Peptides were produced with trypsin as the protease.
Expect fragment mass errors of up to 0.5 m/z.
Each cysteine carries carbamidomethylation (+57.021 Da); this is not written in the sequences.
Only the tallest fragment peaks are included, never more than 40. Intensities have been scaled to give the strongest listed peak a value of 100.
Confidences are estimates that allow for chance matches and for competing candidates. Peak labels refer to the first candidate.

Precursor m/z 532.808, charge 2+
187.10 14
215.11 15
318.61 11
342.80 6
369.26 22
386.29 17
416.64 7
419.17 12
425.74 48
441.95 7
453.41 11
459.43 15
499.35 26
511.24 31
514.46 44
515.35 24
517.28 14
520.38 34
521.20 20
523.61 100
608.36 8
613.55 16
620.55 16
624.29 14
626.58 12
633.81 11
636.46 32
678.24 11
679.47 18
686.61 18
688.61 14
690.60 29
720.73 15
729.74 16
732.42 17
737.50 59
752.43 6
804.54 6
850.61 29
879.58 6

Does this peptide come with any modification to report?
Yes. Present: a heavy SILAC label on R9.

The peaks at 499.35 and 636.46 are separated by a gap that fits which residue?
A gap of 137.11 fits histidine (H), residue mass 137.06.

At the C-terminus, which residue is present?
Arginine (R).

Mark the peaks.
386.29 → y3
499.35 → y4
636.46 → y5
737.50 → y6
850.61 → y7
425.74 → y7^2
215.11 → b2
679.47 → b6
369.26 → y3-NH3 or y6^2
523.61 → precursor-H2O^2

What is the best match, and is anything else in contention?
* TLITHLSNR[Label:13C(6)15N(4)], 99%

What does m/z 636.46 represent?
At m/z 636.46 the ion is y5, which denotes the last 5 residues (HLSNR), charge 1+.